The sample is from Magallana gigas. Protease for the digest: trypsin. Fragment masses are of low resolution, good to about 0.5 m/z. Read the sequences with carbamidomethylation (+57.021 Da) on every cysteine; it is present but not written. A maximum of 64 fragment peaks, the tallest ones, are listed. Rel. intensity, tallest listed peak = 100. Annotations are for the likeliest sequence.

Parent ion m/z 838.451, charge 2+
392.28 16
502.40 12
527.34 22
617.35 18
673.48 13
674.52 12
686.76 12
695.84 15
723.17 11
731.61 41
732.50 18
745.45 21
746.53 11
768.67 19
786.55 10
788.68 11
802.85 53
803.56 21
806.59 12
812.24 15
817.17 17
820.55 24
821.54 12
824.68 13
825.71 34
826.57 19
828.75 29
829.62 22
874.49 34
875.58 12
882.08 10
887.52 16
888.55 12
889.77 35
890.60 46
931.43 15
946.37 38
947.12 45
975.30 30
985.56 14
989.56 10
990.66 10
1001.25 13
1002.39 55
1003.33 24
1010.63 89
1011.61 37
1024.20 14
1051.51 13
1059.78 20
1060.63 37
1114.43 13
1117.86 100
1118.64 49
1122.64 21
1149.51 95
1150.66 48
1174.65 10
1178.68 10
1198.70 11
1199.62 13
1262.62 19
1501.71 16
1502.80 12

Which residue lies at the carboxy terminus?
Arginine, symbol R.

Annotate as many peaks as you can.
y4 at 502.40, y5 at 617.35, y6 at 745.45, y7 at 874.49, y8 at 1002.39, y9 at 1149.51, y10 at 1262.62, y11 2+ at 695.84, y12 2+ at 731.61, b5 at 527.34, b8 at 931.43, b10 at 1174.65, b13 at 1501.71, y8-NH3 at 985.56, y6 isotope at 746.53, y7 isotope at 875.58, y8 isotope at 1003.33, y9 isotope at 1150.66, b13 isotope at 1502.80

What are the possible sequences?
1) TLAQIFQEQDTLIR 99%